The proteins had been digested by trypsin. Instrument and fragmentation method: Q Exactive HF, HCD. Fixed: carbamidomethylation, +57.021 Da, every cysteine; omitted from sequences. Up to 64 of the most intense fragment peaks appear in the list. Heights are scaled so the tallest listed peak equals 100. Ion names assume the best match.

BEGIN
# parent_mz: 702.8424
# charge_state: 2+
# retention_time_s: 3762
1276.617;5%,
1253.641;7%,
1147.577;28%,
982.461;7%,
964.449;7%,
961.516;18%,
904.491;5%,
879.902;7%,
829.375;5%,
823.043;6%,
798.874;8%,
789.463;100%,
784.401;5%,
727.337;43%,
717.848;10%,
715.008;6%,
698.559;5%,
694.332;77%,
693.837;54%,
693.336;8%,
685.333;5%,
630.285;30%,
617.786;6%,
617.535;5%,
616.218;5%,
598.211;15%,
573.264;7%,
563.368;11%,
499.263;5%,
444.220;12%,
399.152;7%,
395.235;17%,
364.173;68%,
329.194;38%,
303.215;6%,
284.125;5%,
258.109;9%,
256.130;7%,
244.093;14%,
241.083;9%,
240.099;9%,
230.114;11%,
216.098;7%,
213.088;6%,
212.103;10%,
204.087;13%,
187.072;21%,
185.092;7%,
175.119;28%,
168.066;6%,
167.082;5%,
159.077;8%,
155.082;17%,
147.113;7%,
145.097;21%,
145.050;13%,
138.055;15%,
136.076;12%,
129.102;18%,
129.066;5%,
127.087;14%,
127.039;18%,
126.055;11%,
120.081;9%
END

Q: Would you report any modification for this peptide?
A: Nope.

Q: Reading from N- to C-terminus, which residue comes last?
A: The residue is arginine (R).

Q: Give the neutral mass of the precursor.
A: 1403.670 Da, from (m/z − 1.00728) × 2.

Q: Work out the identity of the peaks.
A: y1 = 175.119; y2 = 303.215; y4 = 563.368; y6 = 789.463; y6++ = 395.235; y7 = 904.491; y8 = 961.516; y10 = 1147.577; y11 = 1276.617; b2 = 258.109; b6 = 616.218; b2-H2O = 240.099; b2-NH3 = 241.083; b6-H2O = 598.211; a2 = 230.114; precursor-H2O++ = 693.837; precursor-NH3++ = 694.332; int. EG-CO = 159.077; int. DP-CO = 185.092; int. EG = 187.072; int. DP = 213.088; int. GEG = 244.093; int. EGDP = 399.152; imm(F) = 120.081

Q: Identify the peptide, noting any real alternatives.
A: QEGEGDPEFIKR
Confidence: 99%
Not ruled out: none found

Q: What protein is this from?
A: Troponin T (692913, Q2F5V0), residues 28 to 39.

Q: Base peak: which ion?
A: Ion y6 is the peak at m/z 789.463: the last 6 residues (PEFIKR), charge 1+.